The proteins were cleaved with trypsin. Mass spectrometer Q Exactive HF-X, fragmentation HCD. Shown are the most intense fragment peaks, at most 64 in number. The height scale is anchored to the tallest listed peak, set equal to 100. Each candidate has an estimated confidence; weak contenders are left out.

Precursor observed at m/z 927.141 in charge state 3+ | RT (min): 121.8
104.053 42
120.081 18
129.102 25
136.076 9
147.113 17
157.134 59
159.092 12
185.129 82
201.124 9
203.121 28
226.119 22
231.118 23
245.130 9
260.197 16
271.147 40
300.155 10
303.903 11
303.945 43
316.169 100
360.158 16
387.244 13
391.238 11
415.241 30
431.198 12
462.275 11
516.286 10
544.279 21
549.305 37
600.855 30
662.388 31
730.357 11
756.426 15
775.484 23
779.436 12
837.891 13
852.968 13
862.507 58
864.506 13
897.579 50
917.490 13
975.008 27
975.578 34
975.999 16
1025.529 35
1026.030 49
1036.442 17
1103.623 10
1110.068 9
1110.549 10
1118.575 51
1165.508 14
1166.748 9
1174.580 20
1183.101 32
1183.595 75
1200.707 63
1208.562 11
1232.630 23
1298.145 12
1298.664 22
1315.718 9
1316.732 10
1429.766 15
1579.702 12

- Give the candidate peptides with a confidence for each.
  {"ALMVEWTDEFKNDPQLSLISAMIK": "high"}

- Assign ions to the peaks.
  M immonium at 104.053; F immonium at 120.081; y1-H2O at 129.102; y1 at 147.113; a2 at 157.134; W immonium at 159.092; b2 at 185.129; internal LS at 201.124; internal MV-CO at 203.121; internal PQ at 226.119; internal MV at 231.118; internal LM at 245.130; y2 at 260.197; b3 at 316.169; internal MVE at 360.158; a4 at 387.244; y3 at 391.238; b4 at 415.241; y4 at 462.275; a5 at 516.286; b5 at 544.279; y5 at 549.305; y11++ at 600.855; y6 at 662.388; b6 at 730.357; y7 at 775.484; y14++ at 779.436; y15++ at 852.968; y8 at 862.507; y16++ at 917.490; y17++ at 975.008; y9 at 975.578; y18++ at 1025.529; y18++ 13C at 1026.030; y19-NH3++ at 1110.068; y19++ at 1118.575; y20-NH3++ at 1174.580; y20++ at 1183.101; y20++ 13C at 1183.595; y11 at 1200.707; y21++ at 1232.630; y22++ at 1298.145; y12 at 1315.718; y12 13C at 1316.732; y13 at 1429.766; b13 at 1579.702

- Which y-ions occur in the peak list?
  y1, y2, y3, y4, y5, y6, y7, y8, y9, y11, y12, y13, y14, y15, y16, y17, y18, y19, y20, y21 and y22.